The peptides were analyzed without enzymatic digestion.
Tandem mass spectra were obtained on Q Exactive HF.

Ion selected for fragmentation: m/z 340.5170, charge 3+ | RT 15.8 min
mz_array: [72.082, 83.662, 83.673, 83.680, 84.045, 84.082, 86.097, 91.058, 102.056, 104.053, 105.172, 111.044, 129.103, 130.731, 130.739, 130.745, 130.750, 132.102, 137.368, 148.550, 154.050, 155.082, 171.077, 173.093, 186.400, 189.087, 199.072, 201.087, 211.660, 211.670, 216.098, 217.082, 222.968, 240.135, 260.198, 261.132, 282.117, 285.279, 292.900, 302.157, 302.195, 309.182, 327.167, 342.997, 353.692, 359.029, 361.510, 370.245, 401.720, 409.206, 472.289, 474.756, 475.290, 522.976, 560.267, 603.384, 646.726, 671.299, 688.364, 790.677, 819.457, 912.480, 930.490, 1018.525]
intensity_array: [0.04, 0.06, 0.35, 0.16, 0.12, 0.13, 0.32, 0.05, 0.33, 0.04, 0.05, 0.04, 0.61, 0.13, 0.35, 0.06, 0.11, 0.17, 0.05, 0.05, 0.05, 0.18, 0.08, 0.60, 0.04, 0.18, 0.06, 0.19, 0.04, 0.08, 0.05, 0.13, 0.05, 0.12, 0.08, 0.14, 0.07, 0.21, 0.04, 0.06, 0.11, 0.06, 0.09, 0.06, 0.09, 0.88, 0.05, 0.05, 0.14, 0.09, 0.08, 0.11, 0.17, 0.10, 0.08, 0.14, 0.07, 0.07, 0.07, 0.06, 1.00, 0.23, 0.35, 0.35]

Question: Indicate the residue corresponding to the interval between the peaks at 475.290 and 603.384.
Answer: Here the gap is 128.094, a match for lysine (K) with its residue mass of 128.095.

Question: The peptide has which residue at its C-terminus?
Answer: The residue is leucine or isoleucine (L/I).

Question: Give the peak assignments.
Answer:
- 132.102: y1+
- 260.198: y2+
- 475.290: y4+
- 603.384: y5+
- 302.195: y5++
- 819.457: y7+
- 474.756: y8++
- 201.087: b2+
- 370.245: y3-H2O+
- 401.720: y7-NH3++
- 930.490: y8-H2O+
- 173.093: a2+
- 472.289: int KSQK
- 84.045: E-H2O immonium
- 84.082: K-NH3 immonium
- 86.097: L/I immonium
- 102.056: E immonium

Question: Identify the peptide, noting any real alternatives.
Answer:
1. AESEKSQKL (very strong)